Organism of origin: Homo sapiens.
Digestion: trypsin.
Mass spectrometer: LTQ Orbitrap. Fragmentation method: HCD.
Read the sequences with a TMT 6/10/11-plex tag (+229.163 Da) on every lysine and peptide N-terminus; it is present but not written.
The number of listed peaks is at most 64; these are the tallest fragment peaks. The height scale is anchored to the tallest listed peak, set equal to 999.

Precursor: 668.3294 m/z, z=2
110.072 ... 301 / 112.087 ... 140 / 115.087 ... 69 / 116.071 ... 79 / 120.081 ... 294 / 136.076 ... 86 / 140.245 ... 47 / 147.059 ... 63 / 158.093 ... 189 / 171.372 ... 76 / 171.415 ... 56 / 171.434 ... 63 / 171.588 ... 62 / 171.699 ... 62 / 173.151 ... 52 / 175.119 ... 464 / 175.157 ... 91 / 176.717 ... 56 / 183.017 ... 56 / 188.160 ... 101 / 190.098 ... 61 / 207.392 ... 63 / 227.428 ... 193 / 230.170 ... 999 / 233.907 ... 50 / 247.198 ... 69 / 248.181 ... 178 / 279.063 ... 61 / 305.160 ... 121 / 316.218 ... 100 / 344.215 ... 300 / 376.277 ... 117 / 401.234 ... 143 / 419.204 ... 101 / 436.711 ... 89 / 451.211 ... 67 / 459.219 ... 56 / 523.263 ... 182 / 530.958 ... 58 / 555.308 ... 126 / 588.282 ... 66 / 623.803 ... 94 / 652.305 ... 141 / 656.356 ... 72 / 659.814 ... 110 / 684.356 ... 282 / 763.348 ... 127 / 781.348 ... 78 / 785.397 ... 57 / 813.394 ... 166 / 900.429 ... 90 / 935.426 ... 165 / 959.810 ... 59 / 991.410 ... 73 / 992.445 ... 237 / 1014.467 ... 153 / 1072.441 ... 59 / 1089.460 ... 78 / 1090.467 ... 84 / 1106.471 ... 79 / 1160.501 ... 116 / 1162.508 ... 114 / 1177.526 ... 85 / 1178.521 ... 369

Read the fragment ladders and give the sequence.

The precursor appears at m/z 668.3294 with charge 2+; its neutral mass is 1334.644 Da.

y ladder, starting at 19.018 for water plus a proton, read from the C-terminus:
y1 175.119: +156.101 = R
y 523.263: +348.144 = a stretch of undetermined residues
y 652.305: +129.042 = E
y 781.348: +129.043 = E
y 935.426: +154.078 = possibly G + P
y 992.445: +57.019 = G
Remainder from the last y ion to MH+: 343.21 = N with the terminal +229.16

b series, N-terminal end first, starting from the mass of a proton (1.007):
b1 344.215: +343.208 = N with the terminal +229.16
b2 401.234: +57.019 = G
b4 555.308: +154.074 = possibly G + P
b5 684.356: +129.048 = E
b6 813.394: +129.038 = E
b7 900.429: +87.035 = S
b8 1014.467: +114.038 = N
Delta mass, final b ion to full peptide (MH+ minus water): 303.17 = possibly F + R

The complement of y 175.119 lies 147.07 from b 1014.467: F

What the steps support is NG<gap 154.074>EESNFR; they leave the rest open.

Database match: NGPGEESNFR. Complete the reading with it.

154.074 = PG (calculated 154.074)
Calculated mass 1334.642 Da; observed 1334.644 Da.

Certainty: 99%
Peak identities: 112.087 -> Imm-R-NH3, 120.081 -> Imm-F, 158.093 -> y1-NH3, 175.119 -> y1, 230.170 -> intact tag, 305.160 -> y2-NH3, 316.218 -> a1, 344.215 -> b1, 401.234 -> b2, 419.204 -> y3-NH3, 523.263 -> y4, 555.308 -> b4, 652.305 -> y5, 656.356 -> a5, 659.814 -> prec-NH3^2, 684.356 -> b5, 781.348 -> y6, 785.397 -> a6, 813.394 -> b6, 900.429 -> b7, 935.426 -> y8, 992.445 -> y9, 1014.467 -> b8